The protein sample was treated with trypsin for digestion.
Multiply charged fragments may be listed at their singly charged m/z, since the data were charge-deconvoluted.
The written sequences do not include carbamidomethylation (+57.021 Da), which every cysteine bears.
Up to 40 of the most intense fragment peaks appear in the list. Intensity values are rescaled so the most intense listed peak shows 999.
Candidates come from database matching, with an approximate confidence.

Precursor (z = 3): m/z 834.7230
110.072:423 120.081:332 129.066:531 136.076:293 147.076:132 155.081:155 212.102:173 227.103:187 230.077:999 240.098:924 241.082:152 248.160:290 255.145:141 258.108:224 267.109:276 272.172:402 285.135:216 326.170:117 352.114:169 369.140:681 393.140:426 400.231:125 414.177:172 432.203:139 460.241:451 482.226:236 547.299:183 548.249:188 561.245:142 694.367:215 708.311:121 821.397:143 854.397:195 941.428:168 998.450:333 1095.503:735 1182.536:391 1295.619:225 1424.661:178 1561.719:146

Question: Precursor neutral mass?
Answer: By the relation M = (m/z − 1.00728) × 3, M is 2501.147 Da.

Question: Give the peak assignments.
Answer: 110.07 (immonium H), 120.08 (immonium F), 155.08 (internal-PG), 240.10 (b2-H2O), 241.08 (b2-NH3), 255.15 (y2-NH3), 258.11 (b2), 267.11 (internal-HE), 272.17 (y2), 285.14 (internal-FH), 369.14 (b3-H2O), 400.23 (y3), 414.18 (internal-FHE), 432.20 (internal-FFH), 482.23 (b4-H2O), 547.30 (y4), 561.25 (internal-FFHE), 694.37 (y5), 854.40 (y6), 998.45 (y8), 1095.50 (y9), 1182.54 (y10), 1295.62 (y11), 1424.66 (y12), 1561.72 (b13)

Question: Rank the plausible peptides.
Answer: EQELFFFHELSPGSCFFQPR
ID confidence: high, 99%

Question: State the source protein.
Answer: threonine--tRNA ligase (LOC118265931, A0A9R0DP05, Spodoptera frugiperda), residues 331 to 350; the same sequence is also encoded elsewhere (other genes: 2).

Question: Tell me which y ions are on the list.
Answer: y2, y3, y4, y5, y6, y8, y9, y10, y11 and y12.

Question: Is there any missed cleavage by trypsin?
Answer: Missed sites: 0.